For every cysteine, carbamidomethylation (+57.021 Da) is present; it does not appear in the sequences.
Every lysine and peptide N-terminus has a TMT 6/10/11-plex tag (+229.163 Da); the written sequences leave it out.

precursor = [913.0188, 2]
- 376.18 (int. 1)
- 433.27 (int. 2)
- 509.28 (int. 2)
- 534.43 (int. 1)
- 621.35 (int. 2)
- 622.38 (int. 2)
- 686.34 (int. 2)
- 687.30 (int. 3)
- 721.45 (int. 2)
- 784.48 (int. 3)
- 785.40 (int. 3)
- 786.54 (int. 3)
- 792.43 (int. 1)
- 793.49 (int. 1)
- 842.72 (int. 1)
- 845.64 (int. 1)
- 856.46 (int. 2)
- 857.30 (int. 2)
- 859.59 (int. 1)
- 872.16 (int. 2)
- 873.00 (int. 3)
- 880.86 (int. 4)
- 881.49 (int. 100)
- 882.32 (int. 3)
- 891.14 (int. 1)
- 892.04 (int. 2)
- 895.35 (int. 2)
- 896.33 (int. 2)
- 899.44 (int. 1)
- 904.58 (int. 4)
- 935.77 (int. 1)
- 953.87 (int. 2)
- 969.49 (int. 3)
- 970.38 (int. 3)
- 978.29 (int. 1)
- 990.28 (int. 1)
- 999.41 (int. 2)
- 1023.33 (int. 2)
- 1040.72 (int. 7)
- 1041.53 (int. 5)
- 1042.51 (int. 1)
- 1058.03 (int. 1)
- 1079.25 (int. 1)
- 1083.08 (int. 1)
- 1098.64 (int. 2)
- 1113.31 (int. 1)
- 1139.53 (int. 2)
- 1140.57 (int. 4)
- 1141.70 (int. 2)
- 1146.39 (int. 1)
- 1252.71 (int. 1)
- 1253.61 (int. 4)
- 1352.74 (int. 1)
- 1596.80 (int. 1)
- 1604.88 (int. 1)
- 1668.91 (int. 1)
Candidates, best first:
1. PM(ox)VLVAGQYSTGK	65%
2. P(ox)MVLVAGQYSTGK	20%
The peaks do not settle the modification site.
From protein: EH domain-containing protein 2 (EHD2, Q9NZN4); Observed mass: 1824.023 Da
Ions assigned (top candidate):
- 376.18 (int. 1) [y1]
- 433.27 (int. 2) [y2]
- 509.28 (int. 2) [?]
- 534.43 (int. 1) [?]
- 621.35 (int. 2) [y4]
- 622.38 (int. 2) [?]
- 686.34 (int. 2) [?]
- 687.30 (int. 3) [?]
- 721.45 (int. 2) [?]
- 784.48 (int. 3) [y5]
- 785.40 (int. 3) [b5]
- 786.54 (int. 3) [?]
- 792.43 (int. 1) [?]
- 793.49 (int. 1) [?]
- 842.72 (int. 1) [?]
- 845.64 (int. 1) [?]
- 856.46 (int. 2) [b6]
- 857.30 (int. 2) [?]
- 859.59 (int. 1) [?]
- 872.16 (int. 2) [?]
- 873.00 (int. 3) [?]
- 880.86 (int. 4) [?]
- 881.49 (int. 100) [?]
- 882.32 (int. 3) [?]
- 891.14 (int. 1) [?]
- 892.04 (int. 2) [?]
- 895.35 (int. 2) [?]
- 896.33 (int. 2) [?]
- 899.44 (int. 1) [?]
- 904.58 (int. 4) [?]
- 935.77 (int. 1) [?]
- 953.87 (int. 2) [?]
- 969.49 (int. 3) [y7]
- 970.38 (int. 3) [?]
- 978.29 (int. 1) [?]
- 990.28 (int. 1) [?]
- 999.41 (int. 2) [?]
- 1023.33 (int. 2) [?]
- 1040.72 (int. 7) [?]
- 1041.53 (int. 5) [b8]
- 1042.51 (int. 1) [b8 isotope]
- 1058.03 (int. 1) [?]
- 1079.25 (int. 1) [?]
- 1083.08 (int. 1) [?]
- 1098.64 (int. 2) [?]
- 1113.31 (int. 1) [?]
- 1139.53 (int. 2) [y9]
- 1140.57 (int. 4) [?]
- 1141.70 (int. 2) [?]
- 1146.39 (int. 1) [?]
- 1252.71 (int. 1) [?]
- 1253.61 (int. 4) [?]
- 1352.74 (int. 1) [?]
- 1596.80 (int. 1) [?]
- 1604.88 (int. 1) [?]
- 1668.91 (int. 1) [?]

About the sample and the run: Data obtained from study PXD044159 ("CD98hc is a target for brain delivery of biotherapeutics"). The biological material was derived from Homo sapiens. Cleavage enzyme: trypsin. Mass spectrometer Orbitrap Fusion, fragmentation CID. The fragment scans are low resolution (about ±0.5 m/z).